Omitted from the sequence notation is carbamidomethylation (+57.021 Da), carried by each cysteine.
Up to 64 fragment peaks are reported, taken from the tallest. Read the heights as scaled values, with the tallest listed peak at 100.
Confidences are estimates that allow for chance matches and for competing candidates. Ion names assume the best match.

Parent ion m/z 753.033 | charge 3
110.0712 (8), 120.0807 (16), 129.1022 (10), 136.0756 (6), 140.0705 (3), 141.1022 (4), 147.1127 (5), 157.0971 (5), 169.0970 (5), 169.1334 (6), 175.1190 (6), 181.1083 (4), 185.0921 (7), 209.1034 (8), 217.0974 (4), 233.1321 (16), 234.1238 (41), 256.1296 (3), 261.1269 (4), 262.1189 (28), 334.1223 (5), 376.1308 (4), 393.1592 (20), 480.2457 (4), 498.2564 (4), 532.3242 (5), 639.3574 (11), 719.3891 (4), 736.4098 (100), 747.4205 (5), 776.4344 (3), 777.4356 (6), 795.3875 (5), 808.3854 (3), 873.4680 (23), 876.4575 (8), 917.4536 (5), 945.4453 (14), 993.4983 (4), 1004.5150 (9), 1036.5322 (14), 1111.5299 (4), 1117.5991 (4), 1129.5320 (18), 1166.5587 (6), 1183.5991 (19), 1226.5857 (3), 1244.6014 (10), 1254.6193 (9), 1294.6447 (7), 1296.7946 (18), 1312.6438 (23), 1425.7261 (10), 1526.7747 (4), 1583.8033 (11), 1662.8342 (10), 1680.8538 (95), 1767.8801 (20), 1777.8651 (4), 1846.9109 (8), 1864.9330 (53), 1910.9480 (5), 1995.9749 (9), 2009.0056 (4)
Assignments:
y1: 175.12
y7: 639.36
y8: 736.41
y9: 873.47
y10: 1036.53
y11: 1183.60
y12: 1312.64
y13: 1425.73
y14: 1526.77
y15: 1583.80
y16: 1680.85
y17: 1767.88
y18: 1864.93
y19: 1995.97
b2: 262.12
b3: 393.16
b9: 945.45
y8-NH3: 719.39
y16-H2O: 1662.83
y18-H2O: 1846.91
b3-NH3: 376.13
a2: 234.12
a9: 917.45
int(GV-CO): 129.10
int(GV): 157.10
int(PS): 185.09
int(PGT): 256.13
imm. H: 110.07
imm. F: 120.08
imm. Y: 136.08
Peptide candidates:
#1 NFMPSPGTIEFYHPPGGPGVR, 99%
Elemental formula: C104H149N27O28S
Monoisotopic mass: 2256.0786 Da
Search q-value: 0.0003
Precursor neutral mass: 2256.077 Da
Likely interfering peptide: ETPAVEENKVEFEPIKEEISIDDFAK, charge 4, m/z 752.38; its peaks: y1 147.11, y4 480.25, b5 498.26, y7 795.39, y10 1166.56, b11 1226.59, y11 1294.64, y17 2009.01

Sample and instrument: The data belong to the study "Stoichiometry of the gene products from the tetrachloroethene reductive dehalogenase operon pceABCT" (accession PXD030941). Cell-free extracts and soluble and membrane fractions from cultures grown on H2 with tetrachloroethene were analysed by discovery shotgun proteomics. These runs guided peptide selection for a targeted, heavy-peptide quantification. The sample was digested using trypsin. Note that the instrument was Orbitrap Exploris 480.